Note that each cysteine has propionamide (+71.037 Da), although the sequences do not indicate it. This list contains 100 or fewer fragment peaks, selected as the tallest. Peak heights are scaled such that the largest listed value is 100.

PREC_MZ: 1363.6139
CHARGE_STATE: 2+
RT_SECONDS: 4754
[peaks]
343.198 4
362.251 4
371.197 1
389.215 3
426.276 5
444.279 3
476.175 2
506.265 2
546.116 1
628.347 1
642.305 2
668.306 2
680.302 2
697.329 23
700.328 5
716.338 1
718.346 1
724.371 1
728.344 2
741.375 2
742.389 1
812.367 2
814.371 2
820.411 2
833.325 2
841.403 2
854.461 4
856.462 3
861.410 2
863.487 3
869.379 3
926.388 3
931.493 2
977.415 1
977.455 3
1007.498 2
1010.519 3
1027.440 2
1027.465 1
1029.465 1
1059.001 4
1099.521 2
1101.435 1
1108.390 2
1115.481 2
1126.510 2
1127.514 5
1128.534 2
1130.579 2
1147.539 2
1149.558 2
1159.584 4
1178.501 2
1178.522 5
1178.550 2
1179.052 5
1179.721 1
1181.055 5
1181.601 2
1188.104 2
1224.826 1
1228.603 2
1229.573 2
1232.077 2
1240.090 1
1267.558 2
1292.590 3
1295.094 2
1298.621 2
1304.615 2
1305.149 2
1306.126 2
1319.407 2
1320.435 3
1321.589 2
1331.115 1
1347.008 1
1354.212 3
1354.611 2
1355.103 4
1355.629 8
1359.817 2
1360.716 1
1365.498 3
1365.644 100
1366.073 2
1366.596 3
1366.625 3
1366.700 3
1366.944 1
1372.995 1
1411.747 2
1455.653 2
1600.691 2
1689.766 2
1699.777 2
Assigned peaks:
697.329,y5
812.367,y6
869.379,y7
926.388,y8
1027.440,y9
1126.510,y10
1178.522,y21^2
1292.590,y23^2
371.197,b4
642.305,b7
741.375,b8
854.461,b9
1600.691,b15
1699.777,b16
680.302,y5-NH3
343.198,a4
1354.611,precursor-H2O^2
1355.103,precursor-NH3^2
Match: AAEVPSSVIEDCDNVVTGGDPFYDR 90%
PTMs: only the fixed ones
Theoretical neutral mass: 2725.2177 Da
Mass error: -1.6 ppm
Explained intensity: 20%
Protein: Kinesin-like protein KIF1A (KIF1A, Q12756)
Observed mass: 2725.213 Da
Stretches of unproven order: E3-V4, P5-S7, E10-V15, P21-R25

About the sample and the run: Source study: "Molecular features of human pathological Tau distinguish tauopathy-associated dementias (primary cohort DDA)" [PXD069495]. The analysed material came from Homo sapiens. Conditions of this sample: material: cerebral cortex; clinical group: chronic traumatic encephalopathy; extract: sarkosyl-insoluble fraction. Digest: trypsin. Measurements were performed with timsTOF Pro as the instrument.